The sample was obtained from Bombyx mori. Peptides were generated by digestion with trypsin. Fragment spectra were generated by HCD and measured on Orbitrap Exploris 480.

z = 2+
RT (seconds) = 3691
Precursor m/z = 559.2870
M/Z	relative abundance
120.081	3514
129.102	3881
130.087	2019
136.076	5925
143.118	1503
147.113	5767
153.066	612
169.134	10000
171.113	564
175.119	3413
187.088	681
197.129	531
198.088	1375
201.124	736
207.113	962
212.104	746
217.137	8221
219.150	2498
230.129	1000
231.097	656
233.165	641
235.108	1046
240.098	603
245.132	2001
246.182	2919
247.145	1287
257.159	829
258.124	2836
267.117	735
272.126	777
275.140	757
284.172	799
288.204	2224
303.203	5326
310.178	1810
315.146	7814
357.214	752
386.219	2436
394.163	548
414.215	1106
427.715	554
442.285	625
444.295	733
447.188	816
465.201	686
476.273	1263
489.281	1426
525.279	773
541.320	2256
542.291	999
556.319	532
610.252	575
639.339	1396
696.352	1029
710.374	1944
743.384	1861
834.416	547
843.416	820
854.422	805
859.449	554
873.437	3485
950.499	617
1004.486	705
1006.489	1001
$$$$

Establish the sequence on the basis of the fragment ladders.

The precursor's neutral mass is 1116.559 Da, given m/z 559.2870 and charge 2+.

For the y series, read from the C-terminus and start from water plus a proton (19.018):
y1 147.113: +128.095 = K
y2 246.182: +99.069 = V
y4 476.273: +230.091 = a gap, perhaps E + T, or M + V
y5 639.339: +163.066 = Y
y6 710.374: +71.035 = A
y7 873.437: +163.063 = Y
y8 1004.486: +131.049 = M
Last y -> MH+ (whole peptide): 113.08 = L/I

Together the steps give LMYAY<230.091>VK, with each open stretch written as its mass. Any L could be I.

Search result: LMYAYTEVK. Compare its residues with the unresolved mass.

TE accounts for the 230.091 gap (calc. 230.090).
Whole peptide: calculated 1116.553 Da, measured 1116.559.

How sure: very strong
Fragment annotation:
217.137: a2
136.076: immonium Y
147.113: y1
129.102: y1-H2O
873.437: y7
246.182: y2
130.087: y1-NH3
245.132: b2
710.374: y6
639.339: y5
476.273: y4
230.129: y4-NH3++
357.214: y3-H2O
1004.486: y8
465.201: int(AYTE)
394.163: int(YTE)